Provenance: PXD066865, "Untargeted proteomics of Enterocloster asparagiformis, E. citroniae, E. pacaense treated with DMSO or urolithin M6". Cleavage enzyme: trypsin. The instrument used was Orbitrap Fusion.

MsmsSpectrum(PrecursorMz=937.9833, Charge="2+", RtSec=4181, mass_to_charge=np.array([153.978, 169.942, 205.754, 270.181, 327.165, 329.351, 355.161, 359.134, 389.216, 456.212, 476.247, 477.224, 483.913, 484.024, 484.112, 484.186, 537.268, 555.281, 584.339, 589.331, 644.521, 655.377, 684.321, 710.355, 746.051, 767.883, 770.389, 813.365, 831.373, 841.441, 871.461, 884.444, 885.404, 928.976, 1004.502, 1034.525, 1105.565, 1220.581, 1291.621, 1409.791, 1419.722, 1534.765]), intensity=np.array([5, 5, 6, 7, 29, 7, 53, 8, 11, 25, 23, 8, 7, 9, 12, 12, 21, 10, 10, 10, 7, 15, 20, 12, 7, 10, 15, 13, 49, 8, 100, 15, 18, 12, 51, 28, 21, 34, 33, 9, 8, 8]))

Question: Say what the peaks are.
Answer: 389.216 [y4], 476.247 [y5], 589.331 [y6], 871.461 [y9], 1034.525 [y10], 1105.565 [y11], 1220.581 [y12], 1291.621 [y13], 1419.722 [y14], 710.355 [y14++], 1534.765 [y15], 767.883 [y15++], 270.181 [b3], 584.339 [b6], 655.377 [b7], 770.389 [b8], 841.441 [b9], 1004.502 [b10], 928.976 [precursor-H2O++]

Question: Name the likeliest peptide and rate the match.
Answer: {"VGLADKADAYPGQLSGGQK": 0.99}

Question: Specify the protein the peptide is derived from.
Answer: ATP-binding cassette domain-containing protein (ABID13_005173, A0A3E2VGM8, Enterocloster citroniae), residues 127 to 145.